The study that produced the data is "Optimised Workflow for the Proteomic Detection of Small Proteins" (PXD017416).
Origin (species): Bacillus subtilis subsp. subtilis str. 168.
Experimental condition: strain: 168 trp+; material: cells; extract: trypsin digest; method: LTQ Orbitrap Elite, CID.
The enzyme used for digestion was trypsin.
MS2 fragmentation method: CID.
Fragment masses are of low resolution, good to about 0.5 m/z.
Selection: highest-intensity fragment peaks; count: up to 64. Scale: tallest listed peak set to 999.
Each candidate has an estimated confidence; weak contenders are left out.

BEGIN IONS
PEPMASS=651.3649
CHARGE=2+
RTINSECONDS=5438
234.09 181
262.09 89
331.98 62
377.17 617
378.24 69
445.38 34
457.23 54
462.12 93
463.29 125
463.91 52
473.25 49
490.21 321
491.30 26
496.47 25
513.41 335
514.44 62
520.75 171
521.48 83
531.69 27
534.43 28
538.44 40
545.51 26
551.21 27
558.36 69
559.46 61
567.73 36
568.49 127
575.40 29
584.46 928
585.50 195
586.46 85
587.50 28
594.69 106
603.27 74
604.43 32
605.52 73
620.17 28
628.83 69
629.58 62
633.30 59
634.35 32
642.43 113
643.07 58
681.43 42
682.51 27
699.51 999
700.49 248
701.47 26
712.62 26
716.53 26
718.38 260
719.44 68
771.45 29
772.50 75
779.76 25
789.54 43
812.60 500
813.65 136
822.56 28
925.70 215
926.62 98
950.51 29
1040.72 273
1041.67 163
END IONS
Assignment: (+57.02)-GFDLLDAPIKR
Estimated probability: 80%
Could also be: another sequence or form (prob. 20%)
Neutral mass: 1300.715 Da
Explained peaks:
m/z 513.41: y4+
m/z 584.46: y5+
m/z 699.51: y6+
m/z 812.60: y7+
m/z 925.70: y8+
m/z 463.29: y8++
m/z 1040.72: y9+
m/z 520.75: y9++
m/z 594.69: y10++
m/z 262.09: b2+
m/z 377.17: b3+
m/z 490.21: b4+
m/z 718.38: b6+
m/z 789.54: b7+
m/z 496.47: y4-NH3+
m/z 681.43: y6-H2O+
m/z 771.45: b7-H2O+
m/z 234.09: a2+
m/z 575.40: a5+
m/z 642.43: precursor-H2O++
m/z 378.24: b3+ iso1
m/z 491.30: b4+ iso1
m/z 514.44: y4+ iso1
m/z 585.50: y5+ iso1
m/z 700.49: y6+ iso1
m/z 719.44: b6+ iso1
m/z 813.65: y7+ iso1
m/z 926.62: y8+ iso1
m/z 1041.67: y9+ iso1